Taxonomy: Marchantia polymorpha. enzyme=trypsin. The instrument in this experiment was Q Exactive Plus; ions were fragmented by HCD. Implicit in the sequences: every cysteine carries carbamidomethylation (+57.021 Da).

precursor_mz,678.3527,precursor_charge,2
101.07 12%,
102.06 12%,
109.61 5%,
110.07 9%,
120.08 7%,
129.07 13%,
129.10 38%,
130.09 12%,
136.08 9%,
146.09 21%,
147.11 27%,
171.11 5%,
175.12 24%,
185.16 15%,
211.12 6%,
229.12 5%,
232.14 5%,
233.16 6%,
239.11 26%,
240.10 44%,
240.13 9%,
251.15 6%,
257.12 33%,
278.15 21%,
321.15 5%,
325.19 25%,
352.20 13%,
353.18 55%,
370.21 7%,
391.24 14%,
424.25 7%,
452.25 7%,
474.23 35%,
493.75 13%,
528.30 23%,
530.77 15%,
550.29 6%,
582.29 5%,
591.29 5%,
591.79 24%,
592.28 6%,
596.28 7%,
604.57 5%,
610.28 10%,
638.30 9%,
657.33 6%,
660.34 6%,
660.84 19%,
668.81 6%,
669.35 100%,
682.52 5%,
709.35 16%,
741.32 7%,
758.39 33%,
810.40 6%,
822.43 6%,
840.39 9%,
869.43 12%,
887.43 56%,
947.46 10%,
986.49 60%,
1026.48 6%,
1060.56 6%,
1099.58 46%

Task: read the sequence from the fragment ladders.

The precursor m/z of 678.3527 at charge 2+ translates to a neutral mass of 1354.691 Da.

Reading the y ions from the C-terminus, with water plus a proton (19.018) as the start:
y1 147.11: +128.09 = K
y2 278.15: +131.04 = M
y3 391.24: +113.09 = L/I
y4 528.30: +137.06 = H
y5 657.33: +129.03 = E
y6 758.39: +101.06 = T
y7 887.43: +129.04 = E
y8 986.49: +99.06 = V
y9 1099.58: +113.09 = L/I
Whole peptide (MH+) minus the last y ion: 256.12 = a mass that would fit Q + Q

Starting from a proton (1.007), the b series reads from the N-terminus:
b2 257.12: +256.11 = a mass that would fit Q + Q
b3 370.21: +113.09 = L/I

These singly charged ions give only part of the sequence: (256.11 Da)LVETEHLMK. Leu and Ile weigh the same, so both are written L.

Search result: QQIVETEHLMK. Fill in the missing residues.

The gap of 256.11 is QQ, calculated 256.117.
Peptide mass: 1354.691 Da (calculated).

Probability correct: 99%
Peak assignments:
101.07 a1
102.06 E immonium
110.07 H immonium
129.10 y1-H2O
130.09 y1-NH3
147.11 y1
229.12 internal VE
239.11 b2-H2O
240.10 b2-NH3
251.15 internal HL
257.12 b2
278.15 y2
352.20 b3-H2O
353.18 b3-NH3
370.21 b3
391.24 y3
452.25 b4-NH3
474.23 b8-H2O(2+)
493.75 y8(2+)
528.30 y4
530.77 b9-H2O(2+)
550.29 y9(2+)
657.33 y5
669.35 p-H2O(2+)
758.39 y6
810.40 b7-H2O
869.43 y7-H2O
887.43 y7
947.46 b8-H2O
986.49 y8
1099.58 y9